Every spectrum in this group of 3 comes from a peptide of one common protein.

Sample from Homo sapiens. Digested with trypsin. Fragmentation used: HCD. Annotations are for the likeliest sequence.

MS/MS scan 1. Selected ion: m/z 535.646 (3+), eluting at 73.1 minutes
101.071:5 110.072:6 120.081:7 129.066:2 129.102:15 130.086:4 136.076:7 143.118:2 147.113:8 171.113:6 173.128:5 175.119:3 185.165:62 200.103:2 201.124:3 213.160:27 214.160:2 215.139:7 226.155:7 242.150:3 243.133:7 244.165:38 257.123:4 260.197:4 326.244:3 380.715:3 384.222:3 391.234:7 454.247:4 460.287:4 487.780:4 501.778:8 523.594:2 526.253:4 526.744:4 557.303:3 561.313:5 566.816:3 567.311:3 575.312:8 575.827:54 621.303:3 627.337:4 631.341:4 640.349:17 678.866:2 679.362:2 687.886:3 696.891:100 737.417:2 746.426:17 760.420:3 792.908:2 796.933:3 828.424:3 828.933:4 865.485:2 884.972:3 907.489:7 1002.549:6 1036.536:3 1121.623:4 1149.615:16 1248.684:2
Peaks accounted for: [(147.113, "y1"), (244.165, "y2"), (391.234, "y3"), (575.827, "y10(2+)"), (640.349, "y11(2+)"), (696.891, "y12(2+)"), (746.426, "y13(2+)"), (213.160, "b2"), (326.244, "b3"), (129.102, "y1-18"), (130.086, "y1-17"), (226.155, "y2-18"), (567.311, "y10-17(2+)"), (631.341, "y11-18(2+)"), (687.886, "y12-18(2+)"), (737.417, "y13-18(2+)"), (185.165, "a2"), (200.103, "int(AQ)"), (215.139, "int(LE-28)"), (243.133, "int(LE)"), (101.071, "Q immonium"), (110.072, "H immonium"), (120.081, "F immonium")]
ID: LVLEPGRLAQHFPK (prob. 99%)

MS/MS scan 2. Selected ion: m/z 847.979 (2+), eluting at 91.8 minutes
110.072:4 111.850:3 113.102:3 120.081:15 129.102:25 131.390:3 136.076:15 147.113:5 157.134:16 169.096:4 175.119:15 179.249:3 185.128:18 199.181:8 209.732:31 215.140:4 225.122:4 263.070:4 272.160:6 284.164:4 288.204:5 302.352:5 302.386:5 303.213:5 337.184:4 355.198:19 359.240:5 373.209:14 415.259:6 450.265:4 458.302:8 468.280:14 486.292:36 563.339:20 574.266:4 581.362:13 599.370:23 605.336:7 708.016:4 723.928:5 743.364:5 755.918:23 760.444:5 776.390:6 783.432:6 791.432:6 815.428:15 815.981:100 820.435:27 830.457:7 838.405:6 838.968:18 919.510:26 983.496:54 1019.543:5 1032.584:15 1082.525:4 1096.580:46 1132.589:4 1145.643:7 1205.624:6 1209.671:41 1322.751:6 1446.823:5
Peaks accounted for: [(147.113, "y1"), (303.213, "y2"), (563.339, "y4"), (820.435, "y6"), (983.496, "y7"), (1096.580, "y8"), (1209.671, "y9"), (605.336, "y9(2+)"), (1322.751, "y10"), (755.918, "y12(2+)"), (791.432, "y13(2+)"), (185.128, "b2"), (272.160, "b3"), (373.209, "b4"), (486.292, "b5"), (129.102, "y1-18"), (1032.584, "y8-64"), (1446.823, "y12-64"), (355.198, "b4-18"), (468.280, "b5-18"), (581.362, "b6-18"), (157.134, "a2"), (815.981, "prec-64(2+)"), (838.968, "prec-18(2+)"), (215.140, "int(TL)"), (136.076, "Y immonium")]
ID: IASTLLLYQELM(+15.99)RK (prob. 99%)

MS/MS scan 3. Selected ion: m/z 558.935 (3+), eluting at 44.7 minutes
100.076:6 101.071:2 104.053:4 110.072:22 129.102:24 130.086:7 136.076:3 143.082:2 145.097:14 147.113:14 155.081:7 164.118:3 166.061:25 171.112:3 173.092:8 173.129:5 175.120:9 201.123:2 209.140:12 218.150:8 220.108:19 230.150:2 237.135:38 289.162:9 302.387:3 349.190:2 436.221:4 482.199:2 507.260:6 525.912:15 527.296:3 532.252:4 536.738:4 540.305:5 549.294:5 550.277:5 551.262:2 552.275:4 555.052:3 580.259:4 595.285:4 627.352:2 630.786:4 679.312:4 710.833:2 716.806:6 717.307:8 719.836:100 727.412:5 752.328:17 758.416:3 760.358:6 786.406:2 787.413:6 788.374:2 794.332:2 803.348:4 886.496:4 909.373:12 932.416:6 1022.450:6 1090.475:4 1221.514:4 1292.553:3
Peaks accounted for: [(147.113, "y1"), (218.150, "y2"), (349.190, "y3"), (436.221, "y4"), (507.260, "y5"), (679.312, "y7"), (794.332, "y8"), (1022.450, "y10"), (719.836, "y13(2+)"), (788.374, "y14(2+)"), (525.912, "y14(3+)"), (237.135, "b2"), (129.102, "y1-18"), (130.086, "y1-17"), (201.123, "y2-17"), (710.833, "y13-18(2+)"), (209.140, "a2"), (532.252, "int(PRYD)"), (760.358, "int(PRYDLD)"), (104.053, "M immonium"), (110.072, "H immonium"), (136.076, "Y immonium")]
ID: VHPRYDLDGDASMAK (prob. 98%)

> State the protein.
Serine/threonine-protein kinase TBK1 (TBK1, Q9UHD2).

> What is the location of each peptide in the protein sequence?
LVLEPGRLAQHFPK (359-372), VHPRYDLDGDASMAK (402-416), IASTLLLYQELMRK (428-441).

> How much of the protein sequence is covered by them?
6%, that is 43 of 729 residues.